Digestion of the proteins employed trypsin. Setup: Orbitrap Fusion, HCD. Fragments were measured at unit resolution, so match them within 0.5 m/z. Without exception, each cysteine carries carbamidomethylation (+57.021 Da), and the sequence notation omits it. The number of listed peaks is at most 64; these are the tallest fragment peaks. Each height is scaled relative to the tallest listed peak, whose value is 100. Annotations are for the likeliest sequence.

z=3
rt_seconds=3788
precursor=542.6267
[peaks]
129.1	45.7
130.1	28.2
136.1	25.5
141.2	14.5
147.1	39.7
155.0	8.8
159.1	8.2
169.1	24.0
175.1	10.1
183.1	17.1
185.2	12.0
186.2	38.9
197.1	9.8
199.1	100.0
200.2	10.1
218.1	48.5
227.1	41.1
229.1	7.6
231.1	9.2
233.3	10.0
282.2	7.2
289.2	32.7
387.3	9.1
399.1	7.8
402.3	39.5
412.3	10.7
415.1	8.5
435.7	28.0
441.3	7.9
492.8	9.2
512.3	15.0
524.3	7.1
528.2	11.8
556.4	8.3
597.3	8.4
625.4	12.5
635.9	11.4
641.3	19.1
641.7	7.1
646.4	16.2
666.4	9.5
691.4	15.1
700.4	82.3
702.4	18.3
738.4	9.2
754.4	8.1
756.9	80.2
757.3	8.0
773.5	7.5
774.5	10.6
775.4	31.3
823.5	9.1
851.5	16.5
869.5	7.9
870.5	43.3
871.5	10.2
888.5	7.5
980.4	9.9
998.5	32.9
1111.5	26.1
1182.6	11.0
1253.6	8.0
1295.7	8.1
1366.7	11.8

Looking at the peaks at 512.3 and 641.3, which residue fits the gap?
The gap equals 129.0 and corresponds to glutamate (E), which has a residue mass of 129.0.

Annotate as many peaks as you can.
y1+: 147.1
y2+: 218.1
y3+: 289.2
y4+: 402.3
y6+: 646.4
y7+: 775.4
y8+: 888.5
y11++: 635.9
y12++: 700.4
y13++: 756.9
b2+: 227.1
b4+: 512.3
b5+: 641.3
b6+: 738.4
b7+: 851.5
b8+: 980.4
y1-H2O+: 129.1
y8-H2O++: 435.7
y11-NH3+: 1253.6
y12-H2O++: 691.4
a2+: 199.1

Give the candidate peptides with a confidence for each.
IIEREPLEEDLAAK, probability 99%

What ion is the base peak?
That's a2+ at m/z 199.1, in other words the first 2 residues (II), charge 1+, minus CO.

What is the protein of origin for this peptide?
DNA/RNA-binding protein Alba-like domain-containing protein (AB1Y20_020796, A0AB34JZ72), residues 181 to 194.

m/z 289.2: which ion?
m/z: 289.2 | Ion: y3+ | Description: the last 3 residues (AAK), charge 1+